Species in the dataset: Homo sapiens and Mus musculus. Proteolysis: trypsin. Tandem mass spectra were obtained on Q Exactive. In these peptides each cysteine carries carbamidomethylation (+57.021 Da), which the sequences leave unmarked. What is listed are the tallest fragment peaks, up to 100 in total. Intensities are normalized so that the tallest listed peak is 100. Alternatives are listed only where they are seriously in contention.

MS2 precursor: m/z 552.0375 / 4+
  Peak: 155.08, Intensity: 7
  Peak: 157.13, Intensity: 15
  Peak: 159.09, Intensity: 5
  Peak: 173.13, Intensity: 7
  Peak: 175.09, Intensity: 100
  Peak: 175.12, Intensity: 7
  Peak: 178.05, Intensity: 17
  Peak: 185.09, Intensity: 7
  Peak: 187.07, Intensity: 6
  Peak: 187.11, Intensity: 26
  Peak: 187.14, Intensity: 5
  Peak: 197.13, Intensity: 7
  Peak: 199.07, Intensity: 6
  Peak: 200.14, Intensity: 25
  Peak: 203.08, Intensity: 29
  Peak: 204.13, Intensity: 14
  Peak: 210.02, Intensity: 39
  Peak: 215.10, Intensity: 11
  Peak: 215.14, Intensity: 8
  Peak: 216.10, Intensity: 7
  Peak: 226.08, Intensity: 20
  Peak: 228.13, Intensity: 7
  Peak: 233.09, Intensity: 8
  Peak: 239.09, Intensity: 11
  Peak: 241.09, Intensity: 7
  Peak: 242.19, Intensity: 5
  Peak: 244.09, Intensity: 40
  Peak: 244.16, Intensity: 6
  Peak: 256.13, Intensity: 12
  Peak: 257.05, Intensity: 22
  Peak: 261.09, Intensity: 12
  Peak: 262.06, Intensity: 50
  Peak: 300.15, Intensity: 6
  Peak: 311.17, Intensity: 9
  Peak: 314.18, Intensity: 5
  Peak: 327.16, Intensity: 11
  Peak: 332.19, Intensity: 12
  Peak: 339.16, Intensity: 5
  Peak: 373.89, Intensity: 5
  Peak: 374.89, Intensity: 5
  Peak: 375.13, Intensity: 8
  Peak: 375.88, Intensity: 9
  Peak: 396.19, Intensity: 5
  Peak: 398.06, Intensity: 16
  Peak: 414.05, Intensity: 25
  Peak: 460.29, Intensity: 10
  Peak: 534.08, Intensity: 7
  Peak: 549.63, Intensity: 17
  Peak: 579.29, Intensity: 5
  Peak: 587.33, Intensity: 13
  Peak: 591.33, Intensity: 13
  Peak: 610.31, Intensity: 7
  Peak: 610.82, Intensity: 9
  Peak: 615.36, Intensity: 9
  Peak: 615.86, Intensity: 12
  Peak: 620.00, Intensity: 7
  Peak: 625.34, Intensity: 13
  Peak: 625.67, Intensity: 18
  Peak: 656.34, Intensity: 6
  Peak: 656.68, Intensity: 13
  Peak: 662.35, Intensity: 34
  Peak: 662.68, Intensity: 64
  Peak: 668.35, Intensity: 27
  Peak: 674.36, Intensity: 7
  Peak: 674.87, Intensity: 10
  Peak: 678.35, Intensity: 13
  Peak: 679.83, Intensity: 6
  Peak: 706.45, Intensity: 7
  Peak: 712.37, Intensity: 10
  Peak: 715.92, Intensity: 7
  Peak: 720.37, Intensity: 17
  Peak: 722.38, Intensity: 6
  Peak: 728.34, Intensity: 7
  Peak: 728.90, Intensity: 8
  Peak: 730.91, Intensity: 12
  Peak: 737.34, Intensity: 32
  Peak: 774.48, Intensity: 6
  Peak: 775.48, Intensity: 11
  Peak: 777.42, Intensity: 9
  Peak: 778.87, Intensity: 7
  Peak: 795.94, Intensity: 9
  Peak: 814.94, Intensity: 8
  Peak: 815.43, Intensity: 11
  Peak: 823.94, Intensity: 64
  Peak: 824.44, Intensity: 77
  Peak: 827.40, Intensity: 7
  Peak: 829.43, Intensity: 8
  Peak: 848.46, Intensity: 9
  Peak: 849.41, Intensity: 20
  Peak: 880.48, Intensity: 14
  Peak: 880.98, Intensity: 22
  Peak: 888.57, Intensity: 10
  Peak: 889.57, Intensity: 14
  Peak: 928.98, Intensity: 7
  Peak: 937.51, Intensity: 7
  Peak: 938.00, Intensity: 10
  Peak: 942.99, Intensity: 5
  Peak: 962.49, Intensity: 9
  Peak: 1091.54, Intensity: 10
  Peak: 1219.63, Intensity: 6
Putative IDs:
#1 AMENIGELKKEIEEMKQGK (prob. 0.99)
PTMs: none; Calculated mass: 2204.1181 Da; Mass error: +1.3 ppm; Intensity explained: 43%; Observed mass: 2204.121 Da
What each peak is:
ion	m/z
a2	175.09
y14^2+i	824.44
y14^2	823.94
b2	203.08
y17^3	668.35
y2-NH3	187.11
y15^2+i	880.98
y7	849.41
y16^3+i	625.67
y6	720.37
y14^3	549.63
y15^2	880.48
y2	204.13
y15^3	587.33
y5	591.33
y16^3	625.34
y3	332.19
y12^2	730.91
y14-NH3^2	815.43
y4	460.29
y11^2+i	674.87
y9	1091.54
y16^2+i	938.00
y8	962.49
int MEN	375.13
y14-H2O^2	814.94
y10^2	610.31
y11^2	674.36
y16^2	937.51
y10	1219.63
int IGE	300.15
y3-H2O	314.18